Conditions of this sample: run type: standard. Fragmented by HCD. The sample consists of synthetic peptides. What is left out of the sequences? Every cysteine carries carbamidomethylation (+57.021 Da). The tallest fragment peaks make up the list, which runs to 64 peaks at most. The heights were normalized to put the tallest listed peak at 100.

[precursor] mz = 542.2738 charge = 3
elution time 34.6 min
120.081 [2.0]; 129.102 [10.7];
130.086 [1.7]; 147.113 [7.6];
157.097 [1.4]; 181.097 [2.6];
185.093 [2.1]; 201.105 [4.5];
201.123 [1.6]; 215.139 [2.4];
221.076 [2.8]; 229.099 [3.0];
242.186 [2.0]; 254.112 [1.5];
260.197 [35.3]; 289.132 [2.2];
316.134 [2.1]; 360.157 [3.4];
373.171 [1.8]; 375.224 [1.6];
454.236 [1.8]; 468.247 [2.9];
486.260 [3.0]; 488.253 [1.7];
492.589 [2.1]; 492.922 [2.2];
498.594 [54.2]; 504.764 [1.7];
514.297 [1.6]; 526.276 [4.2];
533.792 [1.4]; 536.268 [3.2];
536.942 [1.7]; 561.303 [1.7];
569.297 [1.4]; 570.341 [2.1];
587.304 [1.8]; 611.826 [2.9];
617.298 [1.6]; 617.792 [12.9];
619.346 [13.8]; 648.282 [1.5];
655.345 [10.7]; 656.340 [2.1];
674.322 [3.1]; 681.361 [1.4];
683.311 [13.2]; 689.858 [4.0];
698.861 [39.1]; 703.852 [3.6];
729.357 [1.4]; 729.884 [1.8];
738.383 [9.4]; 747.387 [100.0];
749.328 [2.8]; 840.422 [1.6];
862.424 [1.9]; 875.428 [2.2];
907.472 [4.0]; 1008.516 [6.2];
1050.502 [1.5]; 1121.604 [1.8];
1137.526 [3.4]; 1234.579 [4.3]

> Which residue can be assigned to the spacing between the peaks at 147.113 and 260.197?
The observed gap, 113.084, agrees with the residue mass of leucine or isoleucine (L/I), 113.084.

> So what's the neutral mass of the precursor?
1623.800 Da, where the mass equals 3 times (m/z − 1.00728).

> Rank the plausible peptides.
MPSSTLTCKPFDLK (high)

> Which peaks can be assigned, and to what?
747.387 → y13++
498.594 → y13+++
698.861 → y12++
260.197 → y2
619.346 → y5
683.311 → b12++
129.102 → y1-H2O
655.345 → y11++
738.383 → y13-H2O++
147.113 → y1
1008.516 → y8
201.105 → a2
907.472 → y7
689.858 → y12-H2O++
360.157 → int(PFD)
536.268 → precursor-H2O+++
229.099 → b2
611.826 → y10++
215.139 → int(TL)
289.132 → int(CK)
185.093 → int(PS)
316.134 → b3
120.081 → immonium F
242.186 → y2-H2O
1121.604 → y9
454.236 → y7++
587.304 → int(PSSTLT)
373.171 → int(PSST)
561.303 → y9++
488.253 → int(KPFD)
504.764 → y8++
130.086 → y1-NH3
617.298 → b6
375.224 → y3
157.097 → int(PS-CO)